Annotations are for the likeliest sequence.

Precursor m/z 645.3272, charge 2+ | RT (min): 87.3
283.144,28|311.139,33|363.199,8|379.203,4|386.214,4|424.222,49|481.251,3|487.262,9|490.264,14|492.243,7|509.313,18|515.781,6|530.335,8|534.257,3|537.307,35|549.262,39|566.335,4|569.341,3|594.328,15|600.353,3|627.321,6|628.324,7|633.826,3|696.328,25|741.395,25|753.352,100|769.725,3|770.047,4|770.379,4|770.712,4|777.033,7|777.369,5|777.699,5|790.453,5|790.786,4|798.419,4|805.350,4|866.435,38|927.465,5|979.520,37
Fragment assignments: y7 753.35; b3 424.22; y5 549.26; y8 866.44; y9 979.52; b4 537.31; b2 311.14; a2 283.14; b6 741.40; y6 696.33; a4 509.31; b5 594.33; y9++ 490.26; y3 363.20; y4 492.24; b8 927.47; a5 566.34; b7 798.42
Proposed peptides:
- YFLLGFGESTR (99%)
Molecular formula: C61H88N14O17
Matched intensity: 82%
Backbone bonds with an ion: 7 of 10
Neutral mass: 1288.640 Da
Residues the ladder does not order: Y1-F2, S9-R11

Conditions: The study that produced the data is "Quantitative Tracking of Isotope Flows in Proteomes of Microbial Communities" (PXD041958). Experimental condition: organism: acid mine drainage microbial community; material: biofilm; time: time point 0; setting: laboratory bioreactor, 40 °C, aerobic. The proteins were cleaved with trypsin. For these measurements the instrument was LTQ Orbitrap Velos and fragmentation was done by CID.